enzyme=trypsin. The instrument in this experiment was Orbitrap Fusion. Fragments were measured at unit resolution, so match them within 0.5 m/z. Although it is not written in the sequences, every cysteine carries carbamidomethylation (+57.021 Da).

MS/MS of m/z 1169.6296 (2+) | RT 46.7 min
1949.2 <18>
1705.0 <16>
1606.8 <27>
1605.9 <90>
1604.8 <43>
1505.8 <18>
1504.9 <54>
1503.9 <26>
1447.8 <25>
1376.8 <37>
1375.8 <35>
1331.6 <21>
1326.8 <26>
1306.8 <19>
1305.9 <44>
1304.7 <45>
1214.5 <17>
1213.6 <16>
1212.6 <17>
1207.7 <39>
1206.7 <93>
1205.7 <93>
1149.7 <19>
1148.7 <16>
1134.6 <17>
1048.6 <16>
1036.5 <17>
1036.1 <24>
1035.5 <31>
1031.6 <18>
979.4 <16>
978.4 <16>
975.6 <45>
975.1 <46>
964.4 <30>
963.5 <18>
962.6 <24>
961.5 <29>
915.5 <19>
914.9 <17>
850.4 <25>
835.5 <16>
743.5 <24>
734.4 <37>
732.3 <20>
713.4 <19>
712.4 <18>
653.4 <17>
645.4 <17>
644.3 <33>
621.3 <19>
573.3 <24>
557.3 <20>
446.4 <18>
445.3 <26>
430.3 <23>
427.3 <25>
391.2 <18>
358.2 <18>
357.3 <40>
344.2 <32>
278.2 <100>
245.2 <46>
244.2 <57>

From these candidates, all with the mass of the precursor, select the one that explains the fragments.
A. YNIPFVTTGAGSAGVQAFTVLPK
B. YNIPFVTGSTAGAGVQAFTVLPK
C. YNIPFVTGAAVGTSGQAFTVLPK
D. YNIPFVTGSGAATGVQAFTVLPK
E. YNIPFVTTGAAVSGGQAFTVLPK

The answer is YNIPFVTGAAVGTSGQAFTVLPK, option C. Matched fragment ions of the b and y series: 9 for A, 10 for B, 14 for C, 11 for D and 9 for E.

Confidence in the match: 99%
Fragment matches:
* 278.2 = b2
* 1205.7 = y12
* 244.2 = y2
* 1304.7 = y13
* 1305.9 = y13 iso1
* 1604.8 = y17
* 357.3 = y3
* 1376.8 = y14 iso1
* 734.4 = b6
* 1375.8 = y14
* 1503.9 = y16
* 743.5 = y16-H2O²⁺
* 557.3 = y5
* 963.5 = b9
* 391.2 = b3
* 1148.7 = y11
* 835.5 = b7